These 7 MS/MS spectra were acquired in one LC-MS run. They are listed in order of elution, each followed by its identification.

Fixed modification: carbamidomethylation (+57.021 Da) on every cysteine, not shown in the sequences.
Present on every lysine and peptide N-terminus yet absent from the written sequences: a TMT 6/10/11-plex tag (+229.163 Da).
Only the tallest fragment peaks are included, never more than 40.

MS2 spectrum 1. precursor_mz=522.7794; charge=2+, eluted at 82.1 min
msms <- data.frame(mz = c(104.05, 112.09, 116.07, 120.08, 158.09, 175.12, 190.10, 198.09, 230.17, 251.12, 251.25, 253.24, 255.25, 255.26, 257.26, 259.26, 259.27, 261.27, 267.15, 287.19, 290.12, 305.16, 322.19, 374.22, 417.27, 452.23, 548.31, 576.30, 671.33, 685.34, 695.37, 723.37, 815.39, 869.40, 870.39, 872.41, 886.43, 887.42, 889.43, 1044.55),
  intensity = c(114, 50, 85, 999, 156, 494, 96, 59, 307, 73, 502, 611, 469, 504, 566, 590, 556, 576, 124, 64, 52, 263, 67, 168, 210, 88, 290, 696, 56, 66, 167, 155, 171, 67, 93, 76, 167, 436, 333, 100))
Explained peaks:
175.12 y1 +R
322.19 y2 +F
671.33 y5 +AMF
287.19 b1 +G
374.22 b2 +S
576.30 b4 +AM
723.37 b5 +F
158.09 y1-17
305.16 y2-17
452.23 y3-17
417.27 a3
548.31 a4
695.37 a5
1044.55 prec
290.12 internal-SAM
104.05 Imm-M
112.09 Imm-R-17
120.08 Imm-F
230.17 tag ion
Leading candidate: GSAMFFR, 99%
Precursor error: +1.6 ppm
Backbone bonds with an ion: 5 of 6

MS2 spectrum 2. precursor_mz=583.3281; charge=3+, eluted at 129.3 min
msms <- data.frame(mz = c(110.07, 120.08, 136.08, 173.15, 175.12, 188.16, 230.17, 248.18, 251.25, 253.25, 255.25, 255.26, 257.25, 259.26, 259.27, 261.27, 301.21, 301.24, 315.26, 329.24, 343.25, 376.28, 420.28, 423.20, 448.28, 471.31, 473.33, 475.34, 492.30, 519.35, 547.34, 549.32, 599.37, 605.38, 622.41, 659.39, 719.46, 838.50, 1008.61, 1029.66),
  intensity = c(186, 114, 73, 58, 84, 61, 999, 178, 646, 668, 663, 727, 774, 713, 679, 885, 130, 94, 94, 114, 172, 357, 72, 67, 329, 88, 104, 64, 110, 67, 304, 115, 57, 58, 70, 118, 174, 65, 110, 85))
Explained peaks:
175.12 y1 +R
549.32 y4 +VQF
301.21 b1 +A
448.28 b2 +F
547.34 b3 +V
420.28 a2
519.35 a3
120.08 Imm-F
230.17 tag ion
Leading candidate: AFVPGSPNTVVQFR, 90%
Precursor error: +0.3 ppm
Backbone bonds with an ion: 5 of 13

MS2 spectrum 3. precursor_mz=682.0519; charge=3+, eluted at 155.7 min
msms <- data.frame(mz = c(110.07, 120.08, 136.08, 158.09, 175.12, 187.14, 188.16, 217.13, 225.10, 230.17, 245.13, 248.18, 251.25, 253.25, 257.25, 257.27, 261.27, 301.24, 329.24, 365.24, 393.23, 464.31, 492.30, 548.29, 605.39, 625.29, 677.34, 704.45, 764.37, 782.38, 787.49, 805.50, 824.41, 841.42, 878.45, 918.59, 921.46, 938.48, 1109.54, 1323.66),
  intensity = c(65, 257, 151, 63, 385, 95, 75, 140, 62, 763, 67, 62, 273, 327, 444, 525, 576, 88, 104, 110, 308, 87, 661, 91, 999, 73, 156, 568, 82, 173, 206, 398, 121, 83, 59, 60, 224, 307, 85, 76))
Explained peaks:
175.12 y1 +R
841.42 y6
938.48 y7 +P
393.23 b1 +Y
492.30 b2 +V
605.39 b3 +L
704.45 b4 +V
805.50 b5 +T
918.59 b6 +L
158.09 y1-17
548.29 y4-17
677.34 y5-17
824.41 y6-17
921.46 y7-17
1109.54 y9-17
1323.66 y11-17
787.49 b5-18
365.24 a1
464.31 a2
217.13 internal-PF-28
245.13 internal-PF
764.37 internal-PFESFR
120.08 Imm-F
136.08 Imm-Y
230.17 tag ion
Leading candidate: YVLVTLSTPFESFRR, 99%
Precursor error: -0.8 ppm
Backbone bonds with an ion: 9 of 14

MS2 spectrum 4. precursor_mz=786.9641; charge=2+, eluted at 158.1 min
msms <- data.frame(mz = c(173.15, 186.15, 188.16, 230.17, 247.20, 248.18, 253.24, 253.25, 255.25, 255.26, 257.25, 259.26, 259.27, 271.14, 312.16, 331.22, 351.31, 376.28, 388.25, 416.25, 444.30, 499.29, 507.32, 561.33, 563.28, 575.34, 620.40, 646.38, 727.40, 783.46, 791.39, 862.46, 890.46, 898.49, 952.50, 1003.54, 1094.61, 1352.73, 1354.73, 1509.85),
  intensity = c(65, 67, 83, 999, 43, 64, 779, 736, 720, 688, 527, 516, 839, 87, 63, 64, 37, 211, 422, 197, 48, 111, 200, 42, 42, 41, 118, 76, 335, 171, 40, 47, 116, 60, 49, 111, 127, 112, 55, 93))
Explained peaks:
376.28 y1 +K
331.22 b1 +T
444.30 b2 +I
575.34 b3 +M
646.38 b4 +A
230.17 tag ion
Leading candidate: TIMAVFAYAK, 90%
Precursor error: -0.9 ppm
Backbone bonds with an ion: 5 of 9

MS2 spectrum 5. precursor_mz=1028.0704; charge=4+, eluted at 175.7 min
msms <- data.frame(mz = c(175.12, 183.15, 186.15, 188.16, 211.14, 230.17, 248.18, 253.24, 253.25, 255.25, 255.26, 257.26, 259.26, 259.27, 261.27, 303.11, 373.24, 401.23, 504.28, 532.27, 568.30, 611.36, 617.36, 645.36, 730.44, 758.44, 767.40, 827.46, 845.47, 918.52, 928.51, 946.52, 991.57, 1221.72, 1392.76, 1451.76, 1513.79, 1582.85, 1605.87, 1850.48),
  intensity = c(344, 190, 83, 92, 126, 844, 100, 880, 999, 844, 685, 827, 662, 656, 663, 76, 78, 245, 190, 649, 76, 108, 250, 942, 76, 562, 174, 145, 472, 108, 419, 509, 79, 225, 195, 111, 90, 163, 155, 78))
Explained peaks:
175.12 y1 +R
767.40 y7
1221.72 y9 +PK
611.36 y9^2
401.23 b2 +GN
532.27 b3 +M
645.36 b4 +L
758.44 b5 +L
845.47 b6 +S
946.52 b7 +T
827.46 b6-18
928.51 b7-18
373.24 a2
504.28 a3
617.36 a4
730.44 a5
918.52 a7
568.30 internal-PILED
230.17 tag ion
Leading candidate: GNMLLSTPILEDIKIEYDVNGNPKSFGTTVR, 90%
Precursor error: +0.9 ppm
Backbone bonds with an ion: 9 of 30

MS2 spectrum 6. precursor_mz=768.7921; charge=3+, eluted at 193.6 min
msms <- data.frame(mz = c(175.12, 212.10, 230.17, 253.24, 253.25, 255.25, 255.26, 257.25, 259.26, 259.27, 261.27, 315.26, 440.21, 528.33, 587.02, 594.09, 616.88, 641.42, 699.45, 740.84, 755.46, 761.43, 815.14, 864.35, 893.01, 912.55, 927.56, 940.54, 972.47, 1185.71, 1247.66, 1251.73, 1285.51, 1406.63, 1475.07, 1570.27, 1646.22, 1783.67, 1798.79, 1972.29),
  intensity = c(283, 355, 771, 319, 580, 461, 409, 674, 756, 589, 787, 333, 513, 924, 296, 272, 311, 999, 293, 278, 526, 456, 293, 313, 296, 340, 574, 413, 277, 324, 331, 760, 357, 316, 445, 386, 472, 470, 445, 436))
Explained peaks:
175.12 y1 +R
699.45 y6
927.56 y8 +DL
1251.73 y11 +PNL
528.33 b3 +IQG
641.42 b4 +L
755.46 b5 +N
940.54 b7 +GQ
315.26 a1
912.55 a7
440.21 internal-PNLD
230.17 tag ion
Leading candidate: IQGLNGQLPNLDLVNLVVR, 90%
Precursor error: +0.7 ppm
Backbone bonds with an ion: 8 of 18

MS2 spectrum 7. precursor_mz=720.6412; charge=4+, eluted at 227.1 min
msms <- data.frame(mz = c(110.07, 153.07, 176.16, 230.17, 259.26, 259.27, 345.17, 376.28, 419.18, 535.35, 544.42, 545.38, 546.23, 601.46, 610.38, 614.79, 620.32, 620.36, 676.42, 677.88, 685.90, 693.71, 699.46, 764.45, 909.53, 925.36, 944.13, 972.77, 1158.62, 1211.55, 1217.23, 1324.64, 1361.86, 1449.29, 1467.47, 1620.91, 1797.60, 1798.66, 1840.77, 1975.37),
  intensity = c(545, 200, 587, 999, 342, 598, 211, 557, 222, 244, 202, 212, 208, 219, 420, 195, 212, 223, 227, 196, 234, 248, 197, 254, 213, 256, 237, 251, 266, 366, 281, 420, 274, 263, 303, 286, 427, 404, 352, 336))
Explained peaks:
376.28 y1 +K
610.38 y3 +SF
764.45 y5 +GP
676.42 b4
1211.55 b8
1324.64 b9 +L
535.35 a3
110.07 Imm-H
230.17 tag ion
Leading candidate: YGIICMEDLIHEIVTVGPSFK, 90%
Precursor error: -0.7 ppm
Backbone bonds with an ion: 6 of 20

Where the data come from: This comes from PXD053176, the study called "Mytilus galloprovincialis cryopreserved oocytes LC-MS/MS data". Origin (species): Mytilus galloprovincialis. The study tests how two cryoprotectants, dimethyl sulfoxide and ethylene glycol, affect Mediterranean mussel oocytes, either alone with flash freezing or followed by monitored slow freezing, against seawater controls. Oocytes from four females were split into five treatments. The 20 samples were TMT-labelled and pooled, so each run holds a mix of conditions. The sample: material: oocytes; multiplexed conditions: seawater control, DMSO 1.5 M, ethylene glycol 1.5 M, each cryoprotectant with flash freezing or monitored slow freezing; fraction: 8. The peptides result from digestion with trypsin. The mass spectrometer used for acquisition was LTQ Orbitrap Elite.